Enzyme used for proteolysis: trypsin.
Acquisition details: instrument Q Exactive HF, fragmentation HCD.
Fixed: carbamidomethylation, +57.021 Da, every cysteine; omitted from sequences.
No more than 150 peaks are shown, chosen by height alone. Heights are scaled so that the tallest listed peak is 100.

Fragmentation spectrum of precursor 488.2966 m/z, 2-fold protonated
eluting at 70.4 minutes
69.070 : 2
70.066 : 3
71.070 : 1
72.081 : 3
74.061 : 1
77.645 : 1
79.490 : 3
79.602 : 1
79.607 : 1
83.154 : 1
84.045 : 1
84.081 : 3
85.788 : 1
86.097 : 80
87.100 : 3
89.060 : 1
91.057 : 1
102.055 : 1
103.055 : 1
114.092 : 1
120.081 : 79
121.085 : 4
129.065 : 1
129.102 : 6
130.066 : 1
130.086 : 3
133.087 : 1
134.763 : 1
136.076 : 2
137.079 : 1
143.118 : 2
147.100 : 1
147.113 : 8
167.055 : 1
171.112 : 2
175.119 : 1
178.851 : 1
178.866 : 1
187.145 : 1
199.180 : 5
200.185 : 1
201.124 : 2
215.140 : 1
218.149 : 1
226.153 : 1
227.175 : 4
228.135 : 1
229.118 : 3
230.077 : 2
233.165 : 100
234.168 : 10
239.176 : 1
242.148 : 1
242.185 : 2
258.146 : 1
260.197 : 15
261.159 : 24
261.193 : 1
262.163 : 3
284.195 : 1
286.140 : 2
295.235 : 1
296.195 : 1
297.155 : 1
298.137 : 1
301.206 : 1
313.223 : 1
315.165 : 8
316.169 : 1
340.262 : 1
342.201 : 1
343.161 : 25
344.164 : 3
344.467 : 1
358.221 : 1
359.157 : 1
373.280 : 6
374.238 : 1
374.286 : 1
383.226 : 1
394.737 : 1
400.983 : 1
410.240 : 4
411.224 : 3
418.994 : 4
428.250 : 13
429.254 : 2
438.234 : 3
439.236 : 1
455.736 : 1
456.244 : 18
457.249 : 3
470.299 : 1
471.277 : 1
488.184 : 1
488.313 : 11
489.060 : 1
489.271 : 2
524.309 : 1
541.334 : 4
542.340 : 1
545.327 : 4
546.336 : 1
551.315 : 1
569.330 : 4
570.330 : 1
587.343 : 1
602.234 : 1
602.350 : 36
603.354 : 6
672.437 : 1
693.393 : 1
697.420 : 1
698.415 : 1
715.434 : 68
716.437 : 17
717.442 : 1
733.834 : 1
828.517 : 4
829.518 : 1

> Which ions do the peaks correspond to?
147.113 (y(1) +K) | 260.197 (y(2) +L) | 373.280 (y(3) +I) | 545.327 (y(5) +GD) | 602.350 (y(6) +G) | 715.434 (y(7) +I) | 358.221 (y(7)++) | 828.517 (y(8) +I) | 261.159 (b(2) +FI) | 129.102 (y(1)-H2O) | 130.086 (y(1)-NH3) | 242.185 (y(2)-H2O) | 470.299 (y(4)-H2O) | 471.277 (y(4)-NH3) | 697.420 (y(7)-H2O) | 233.165 (a(2)) | 143.118 (internal IG-CO) | 171.112 (internal IG) | 199.180 (internal II-CO) | 201.124 (internal DI-CO) | 227.175 (internal II) | 228.135 (internal IGG) | 229.118 (internal DI) | 230.077 (internal GGD) | 284.195 (internal IIG) | 286.140 (internal GDI) | 342.201 (internal DIL) | 343.161 (internal IGGD) | 84.081 (immonium K-NH3) | 86.097 (immonium L/I) | 120.081 (immonium F) | 87.100 (immonium L/I M+1) | 121.085 (immonium F M+1) | 200.185 (internal II-CO M+1) | 234.168 (a(2) M+1) | 262.163 (b(2) M+1) | 344.164 (internal IGGD M+1) | 374.286 (y(3) M+1) | 546.336 (y(5) M+1) | 603.354 (y(6) M+1) | 716.437 (y(7) M+1) | 717.442 (y(7) M+2) | 829.518 (y(8) M+1)

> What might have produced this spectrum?
FIIGGDILK
Confidence: confident, 99%

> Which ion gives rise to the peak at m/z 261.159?
What appears at m/z 261.159 is b(2), namely the first 2 residues (FI), charge 1+.

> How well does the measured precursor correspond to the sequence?
Theoretical m/z = 488.2973, thus error = -1.5 ppm.

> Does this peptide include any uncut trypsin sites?
None were missed.

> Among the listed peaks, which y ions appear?
y1, y2, y3, y5, y6, y7 and y8.